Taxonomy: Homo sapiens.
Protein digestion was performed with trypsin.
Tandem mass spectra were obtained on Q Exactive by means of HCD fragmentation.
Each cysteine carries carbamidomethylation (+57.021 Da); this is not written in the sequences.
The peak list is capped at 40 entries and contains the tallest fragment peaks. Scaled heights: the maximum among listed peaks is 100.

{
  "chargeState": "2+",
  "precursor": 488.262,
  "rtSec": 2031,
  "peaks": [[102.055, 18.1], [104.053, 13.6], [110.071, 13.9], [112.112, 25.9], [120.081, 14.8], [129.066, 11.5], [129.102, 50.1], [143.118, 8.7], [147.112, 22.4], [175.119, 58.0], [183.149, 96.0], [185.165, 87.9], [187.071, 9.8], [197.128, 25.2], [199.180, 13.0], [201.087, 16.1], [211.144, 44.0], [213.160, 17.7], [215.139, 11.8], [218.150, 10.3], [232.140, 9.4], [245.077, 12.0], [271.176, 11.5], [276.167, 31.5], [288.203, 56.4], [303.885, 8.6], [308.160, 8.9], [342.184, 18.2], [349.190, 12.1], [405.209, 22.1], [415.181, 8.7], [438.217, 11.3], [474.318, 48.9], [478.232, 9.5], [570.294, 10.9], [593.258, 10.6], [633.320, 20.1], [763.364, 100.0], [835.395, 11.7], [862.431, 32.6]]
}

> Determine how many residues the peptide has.
It contains 9 residues.

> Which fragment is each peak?
* 763.36 = y7
* 185.17 = a2
* 129.10 = y1-H2O
* 862.43 = y8
* 147.11 = y1
* 213.16 = b2
* 104.05 = M immonium
* 349.19 = y3
* 593.26 = y5
* 218.15 = y2
* 478.23 = y4
* 415.18 = int GLDQ(deam)

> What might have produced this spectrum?
IVGLDQ(deam)MAK 0.99